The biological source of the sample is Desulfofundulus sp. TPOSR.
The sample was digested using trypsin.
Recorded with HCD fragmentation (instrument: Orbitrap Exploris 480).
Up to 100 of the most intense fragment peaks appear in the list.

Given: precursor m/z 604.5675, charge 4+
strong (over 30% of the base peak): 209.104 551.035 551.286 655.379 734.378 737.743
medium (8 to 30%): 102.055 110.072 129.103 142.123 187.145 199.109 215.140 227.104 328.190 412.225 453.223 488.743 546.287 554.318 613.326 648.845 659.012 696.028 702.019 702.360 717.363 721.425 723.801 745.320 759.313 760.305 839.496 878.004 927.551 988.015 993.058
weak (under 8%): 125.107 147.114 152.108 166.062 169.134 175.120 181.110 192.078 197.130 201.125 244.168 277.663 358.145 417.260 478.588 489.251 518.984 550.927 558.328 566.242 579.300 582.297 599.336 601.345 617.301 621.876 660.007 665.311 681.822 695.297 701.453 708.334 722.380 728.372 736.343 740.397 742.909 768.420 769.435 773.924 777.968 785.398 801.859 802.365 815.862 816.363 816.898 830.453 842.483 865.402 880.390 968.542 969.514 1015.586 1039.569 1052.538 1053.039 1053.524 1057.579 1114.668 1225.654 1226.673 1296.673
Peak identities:
| m/z | ion |
|---|---|
| 175.120 | y1 |
| 152.108 | y2++ |
| 417.260 | y3 |
| 554.318 | y4 |
| 277.663 | y4++ |
| 328.190 | y5++ |
| 839.496 | y7 |
| 968.542 | y8 |
| 1039.569 | y9 |
| 1225.654 | y10 |
| 613.326 | y10++ |
| 1296.673 | y11 |
| 648.845 | y11++ |
| 717.363 | y12++ |
| 478.588 | y12+++ |
| 773.924 | y13++ |
| 830.453 | y14++ |
| 988.015 | y17++ |
| 659.012 | y17+++ |
| 1052.538 | y18++ |
| 702.019 | y18+++ |
| 734.378 | y19+++ |
| 551.035 | y19++++ |
| 215.140 | b2 |
| 197.130 | b2-H2O |
| 551.286 | b10-H2O++ |
| 187.145 | a2 |
| 102.055 | imm(E) |
| 110.072 | imm(H) |
| 702.360 | y18+++ isotope |
| 1053.039 | y18++ isotope |
Ranked matches:
  LTPEGEELLHAWAEAITHNKR (prob. 0.99)
Modified residues: none; Monoisotopic mass: 2414.2343 Da; Precursor mass error: +2.7 ppm; Backbone bonds with an ion: 16 of 20; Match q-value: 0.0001; Source protein: Transcriptional regulator, PadR family (SAMN02745219_02394, A0A1M6IQ05); Precursor neutral mass: 2414.241 Da; Order not shown by the fragments: L1-T2, G5-E7, A15-I16